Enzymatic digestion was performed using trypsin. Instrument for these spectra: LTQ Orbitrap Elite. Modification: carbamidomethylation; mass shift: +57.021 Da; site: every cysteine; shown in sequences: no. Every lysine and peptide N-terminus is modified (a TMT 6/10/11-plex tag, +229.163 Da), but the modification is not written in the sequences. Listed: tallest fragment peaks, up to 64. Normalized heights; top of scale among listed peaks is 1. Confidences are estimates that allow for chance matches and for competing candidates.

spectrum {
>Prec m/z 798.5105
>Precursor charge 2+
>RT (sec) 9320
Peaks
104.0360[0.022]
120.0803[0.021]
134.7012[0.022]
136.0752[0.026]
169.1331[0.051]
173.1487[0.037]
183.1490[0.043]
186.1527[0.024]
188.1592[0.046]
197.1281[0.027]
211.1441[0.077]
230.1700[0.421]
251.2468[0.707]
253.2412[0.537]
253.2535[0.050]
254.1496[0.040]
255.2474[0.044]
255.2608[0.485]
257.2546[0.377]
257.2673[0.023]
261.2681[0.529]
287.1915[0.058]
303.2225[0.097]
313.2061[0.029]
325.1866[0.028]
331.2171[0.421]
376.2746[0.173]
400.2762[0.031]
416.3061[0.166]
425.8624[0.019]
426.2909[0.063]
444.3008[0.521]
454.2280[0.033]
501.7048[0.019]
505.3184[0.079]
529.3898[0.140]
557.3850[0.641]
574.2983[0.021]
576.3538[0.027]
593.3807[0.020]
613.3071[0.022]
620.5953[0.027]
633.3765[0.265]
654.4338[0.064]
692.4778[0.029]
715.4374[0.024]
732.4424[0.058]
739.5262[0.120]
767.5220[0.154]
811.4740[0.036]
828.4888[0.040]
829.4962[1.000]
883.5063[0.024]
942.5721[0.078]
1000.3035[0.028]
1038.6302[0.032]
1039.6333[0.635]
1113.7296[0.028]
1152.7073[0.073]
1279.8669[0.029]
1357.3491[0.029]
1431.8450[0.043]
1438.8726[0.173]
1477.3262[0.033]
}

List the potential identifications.
#1 TLLPLPVGAEK (99%)

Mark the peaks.
169.1331 internal PV-CO
183.1490 internal LP-CO
197.1281 internal PV
211.1441 internal LP
230.1700 tag ion
254.1496 internal PVG
303.2225 a1
325.1866 internal PVGA
331.2171 b1
376.2746 y1
416.3061 a2
426.2909 b2-H2O
444.3008 b2
454.2280 internal PVGAE
505.3184 y2
529.3898 a3
557.3850 b3
576.3538 y3
633.3765 y4
654.4338 b4
732.4424 y5
739.5262 a5
767.5220 b5
829.4962 y6
942.5721 y7
1039.6333 y8
1152.7073 y9

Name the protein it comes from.
Dynein heavy chain, axonemal (MGAL_10B063050, A0A8B6DPS1), residues 164 to 174; number of other genes with the same peptide: 1.

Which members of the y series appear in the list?
y1, y2, y3, y4, y5, y6, y7, y8 and y9.

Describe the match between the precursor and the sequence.
By calculation the m/z is 798.5105, which means an error of 0.0 ppm.